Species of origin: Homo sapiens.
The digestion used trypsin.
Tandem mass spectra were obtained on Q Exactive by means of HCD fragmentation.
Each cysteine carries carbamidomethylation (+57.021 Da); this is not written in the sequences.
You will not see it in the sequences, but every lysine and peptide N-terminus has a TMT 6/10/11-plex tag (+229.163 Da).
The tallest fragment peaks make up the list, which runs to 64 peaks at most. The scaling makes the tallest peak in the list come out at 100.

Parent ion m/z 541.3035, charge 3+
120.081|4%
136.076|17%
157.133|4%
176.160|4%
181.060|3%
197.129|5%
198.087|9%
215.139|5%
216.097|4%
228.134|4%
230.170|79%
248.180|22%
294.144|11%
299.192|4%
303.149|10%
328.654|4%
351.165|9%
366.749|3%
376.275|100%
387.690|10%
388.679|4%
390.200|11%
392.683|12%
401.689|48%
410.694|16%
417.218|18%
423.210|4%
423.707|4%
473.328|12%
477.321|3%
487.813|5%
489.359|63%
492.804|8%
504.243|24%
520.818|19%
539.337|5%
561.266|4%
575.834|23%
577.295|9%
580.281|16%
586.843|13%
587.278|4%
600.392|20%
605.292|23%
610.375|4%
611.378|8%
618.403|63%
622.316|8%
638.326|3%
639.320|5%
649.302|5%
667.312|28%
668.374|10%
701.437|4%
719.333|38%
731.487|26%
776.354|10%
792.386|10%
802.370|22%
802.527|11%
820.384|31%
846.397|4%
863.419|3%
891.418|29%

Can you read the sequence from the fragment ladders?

Precursor m/z 541.3035, charge 3+, neutral mass 1620.889 Da.

Reading from the C-terminal end, the y series starts at water plus a proton (19.018):
y1 376.275: +357.257 = K(+229.16)
y2 489.359: +113.084 = L/I
y3 618.403: +129.044 = E
y4 731.487: +113.084 = L/I
y5 802.527: +71.040 = A
The whole peptide (MH+) lies 819.37 above the last y ion, matching residues not identified by this step

b series, N-terminal residue first, counted from a proton (1.007):
b1 390.200: +389.193 = C(+57.02) with the terminal +229.16
b2 504.243: +114.043 = N
b3 605.292: +101.049 = T
b4 719.333: +114.041 = N
b5 820.384: +101.051 = T
b6 891.418: +71.034 = A

The peptide matched here is CNTNTAIELK; its mass is calculated as 1620.891 Da. The ladders do not distinguish L from I.

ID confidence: almost certain
Annotation:
376.275 → y1
489.359 → y2
618.403 → y3
731.487 → y4
802.527 → y5
390.200 → b1
504.243 → b2
605.292 → b3
719.333 → b4
820.384 → b5
891.418 → b6
600.392 → y3-H2O
587.278 → b3-H2O
802.370 → b5-H2O
577.295 → a3
792.386 → a5
863.419 → a6
198.087 → NT-H2O internal
216.097 → NT internal
230.170 → whole tag